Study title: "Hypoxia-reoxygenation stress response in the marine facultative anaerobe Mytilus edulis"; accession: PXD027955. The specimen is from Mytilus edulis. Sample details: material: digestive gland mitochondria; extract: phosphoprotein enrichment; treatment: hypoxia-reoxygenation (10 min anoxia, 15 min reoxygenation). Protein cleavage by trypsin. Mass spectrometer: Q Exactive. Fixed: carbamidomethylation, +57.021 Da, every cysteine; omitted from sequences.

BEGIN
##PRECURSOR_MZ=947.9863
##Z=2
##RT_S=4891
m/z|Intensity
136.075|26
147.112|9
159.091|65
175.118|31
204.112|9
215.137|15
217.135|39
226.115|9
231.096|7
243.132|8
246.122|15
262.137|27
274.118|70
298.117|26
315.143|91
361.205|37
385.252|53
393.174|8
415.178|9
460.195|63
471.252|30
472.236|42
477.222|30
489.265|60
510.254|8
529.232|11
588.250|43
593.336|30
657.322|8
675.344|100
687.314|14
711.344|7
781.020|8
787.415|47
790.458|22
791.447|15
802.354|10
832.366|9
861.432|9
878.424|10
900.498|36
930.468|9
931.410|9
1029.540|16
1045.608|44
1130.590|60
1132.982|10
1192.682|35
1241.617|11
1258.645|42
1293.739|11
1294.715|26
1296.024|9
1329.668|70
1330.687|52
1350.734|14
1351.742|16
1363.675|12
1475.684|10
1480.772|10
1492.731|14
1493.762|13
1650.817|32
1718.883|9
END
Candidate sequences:
* MIGTYAQTELGHGTFIR (good)
Modified residues: none
Chemical formula: C84H131N23O25S
Observed mass: 1893.958 Da
Residues the ladder does not order: M1-I2, G3-T4, Y5-A6, G11-H12, G13-I16
Marked peaks: Y immonium (136.075), y1 (175.118), a2 (217.135), internal GTYA (393.174), internal QTEL (472.236), y5 (593.336), y7 (787.415), y8 (900.498), y9 (1029.540), y10 (1130.590), y11-NH3 (1241.617), y11 (1258.645), y13 (1492.731), y15 (1650.817)